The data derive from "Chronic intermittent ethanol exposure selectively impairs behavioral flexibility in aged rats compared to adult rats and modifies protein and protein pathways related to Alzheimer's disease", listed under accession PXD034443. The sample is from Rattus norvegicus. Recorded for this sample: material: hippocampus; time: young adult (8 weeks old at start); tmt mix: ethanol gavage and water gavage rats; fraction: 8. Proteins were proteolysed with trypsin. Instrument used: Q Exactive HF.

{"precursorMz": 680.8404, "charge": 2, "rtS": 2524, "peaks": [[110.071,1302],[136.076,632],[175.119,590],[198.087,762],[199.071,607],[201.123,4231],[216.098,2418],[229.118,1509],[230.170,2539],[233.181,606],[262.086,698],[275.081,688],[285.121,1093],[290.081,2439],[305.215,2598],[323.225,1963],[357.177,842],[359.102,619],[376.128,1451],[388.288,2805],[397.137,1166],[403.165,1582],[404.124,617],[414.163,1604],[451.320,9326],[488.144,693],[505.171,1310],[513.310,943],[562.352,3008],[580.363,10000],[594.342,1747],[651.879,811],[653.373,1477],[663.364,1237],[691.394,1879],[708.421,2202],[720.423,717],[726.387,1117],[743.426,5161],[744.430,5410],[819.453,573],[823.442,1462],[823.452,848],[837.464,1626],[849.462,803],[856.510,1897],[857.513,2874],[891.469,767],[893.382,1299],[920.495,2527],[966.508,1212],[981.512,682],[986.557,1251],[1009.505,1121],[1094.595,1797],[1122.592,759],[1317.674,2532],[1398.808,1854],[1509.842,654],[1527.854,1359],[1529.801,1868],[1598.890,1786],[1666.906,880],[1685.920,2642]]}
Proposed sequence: TNC(+57.02)ELYEK(+304.21)
Chance of being right: 99%
Modifications: carbamidomethylation on C3 and a TMTpro tag on K8; Monoisotopic mass: 1359.6665 Da; Bond coverage: 6 of 7; Neutral mass: 1359.666 Da; Residues the ladder does not order: T1-N2
Annotated peaks: y2 (580.363); y1 (451.320); y3 (743.426); y2-18 (562.352); cleaved tag (305.215); b2 (216.098); y4 (856.510); int C(+57.02)EL (403.165); b3 (376.128); b4 (505.171); b2-18 (198.087); b4-17 (488.144); immonium Y (136.076); b3-17 (359.102); int NC(+57.02)E (404.124); b2-17 (199.071)